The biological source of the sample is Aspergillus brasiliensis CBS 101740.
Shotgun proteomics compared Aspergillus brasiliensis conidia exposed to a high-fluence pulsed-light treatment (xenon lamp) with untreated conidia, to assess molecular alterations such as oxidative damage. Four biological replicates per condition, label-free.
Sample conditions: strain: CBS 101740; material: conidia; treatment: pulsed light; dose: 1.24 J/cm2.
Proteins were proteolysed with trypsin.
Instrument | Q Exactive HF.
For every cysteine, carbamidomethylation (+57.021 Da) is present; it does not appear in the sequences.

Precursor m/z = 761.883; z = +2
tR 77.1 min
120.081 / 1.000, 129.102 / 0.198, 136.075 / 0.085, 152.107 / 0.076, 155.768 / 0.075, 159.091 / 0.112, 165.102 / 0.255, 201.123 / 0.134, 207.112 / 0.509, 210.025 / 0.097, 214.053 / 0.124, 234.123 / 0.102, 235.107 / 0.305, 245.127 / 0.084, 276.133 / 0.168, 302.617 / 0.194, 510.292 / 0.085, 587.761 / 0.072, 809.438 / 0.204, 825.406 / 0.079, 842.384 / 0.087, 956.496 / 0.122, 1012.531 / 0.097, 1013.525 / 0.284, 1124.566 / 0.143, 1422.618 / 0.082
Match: SFFQGFGEITYVK - 0.90
PTMs: none | Chemical formula: C74H103N15O20 | Calculated monoisotopic mass: 1521.7504 Da | Intensity explained: 65% | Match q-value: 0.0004 | Protein: RRM domain-containing protein (ASPBRDRAFT_137633, A0A1L9U4K3) | Precursor neutral mass: 1521.751 Da | Stretches of unproven order: S1-F2, F3-Q4, G7-I9, T10-K13
Matched peaks: 120.081 (immonium F), 129.102 (y1-H2O), 136.075 (immonium Y), 207.112 (a2), 235.107 (b2), 276.133 (int(FQ)), 510.292 (y4), 809.438 (y7), 956.496 (y8), 1013.525 (y9), 1124.566 (y10-NH3)